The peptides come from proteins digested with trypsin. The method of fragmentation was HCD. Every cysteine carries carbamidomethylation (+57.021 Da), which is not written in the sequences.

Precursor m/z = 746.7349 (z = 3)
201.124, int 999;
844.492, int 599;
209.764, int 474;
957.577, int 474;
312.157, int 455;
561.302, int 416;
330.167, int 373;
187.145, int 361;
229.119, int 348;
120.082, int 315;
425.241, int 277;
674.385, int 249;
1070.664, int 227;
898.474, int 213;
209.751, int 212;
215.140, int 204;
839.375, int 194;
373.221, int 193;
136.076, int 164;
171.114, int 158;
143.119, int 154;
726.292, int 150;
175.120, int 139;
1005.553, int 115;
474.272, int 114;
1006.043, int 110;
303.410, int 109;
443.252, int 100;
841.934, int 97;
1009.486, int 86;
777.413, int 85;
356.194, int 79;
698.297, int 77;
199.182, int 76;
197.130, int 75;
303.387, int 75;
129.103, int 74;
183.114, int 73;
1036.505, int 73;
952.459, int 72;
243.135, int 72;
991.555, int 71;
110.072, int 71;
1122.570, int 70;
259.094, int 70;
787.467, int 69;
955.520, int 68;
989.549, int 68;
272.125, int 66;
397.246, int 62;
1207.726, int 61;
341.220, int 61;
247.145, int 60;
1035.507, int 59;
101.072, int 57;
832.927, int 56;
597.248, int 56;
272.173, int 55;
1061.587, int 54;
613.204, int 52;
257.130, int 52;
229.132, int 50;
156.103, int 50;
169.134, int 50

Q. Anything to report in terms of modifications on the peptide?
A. No, nothing to report.

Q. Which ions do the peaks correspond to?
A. {"175.120": "y1", "373.221": "y3", "474.272": "y4", "561.302": "y5", "674.385": "y6", "787.467": "y7", "844.492": "y8", "957.577": "y9", "1070.664": "y10", "1207.726": "y11", "777.413": "y14 2+", "841.934": "y15 2+", "898.474": "y16 2+", "229.119": "b2", "330.167": "b3", "443.252": "b4", "356.194": "y3-NH3", "832.927": "y15-H2O 2+", "312.157": "b3-H2O", "425.241": "b4-H2O", "201.124": "a2", "143.119": "internal-LG-CO", "171.114": "internal-LG", "187.145": "internal-IT-CO", "197.130": "internal-IT-H2O", "215.140": "internal-IT", "243.135": "internal-LE", "110.072": "imm(H)"}

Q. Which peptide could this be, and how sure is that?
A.
- DITILEADCHLLGLLSTPTR (prob. 99%)

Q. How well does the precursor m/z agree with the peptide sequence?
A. Expected m/z 746.7315; deviation +4.6 ppm.

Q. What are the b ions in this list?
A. b2, b3 and b4.

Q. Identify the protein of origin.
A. RH13070p (mRpS28, Q8SX15), residues 161 to 180.

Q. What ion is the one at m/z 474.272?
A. m/z 474.272 is labelled y4, which refers to the last 4 residues (TPTR), charge 1+.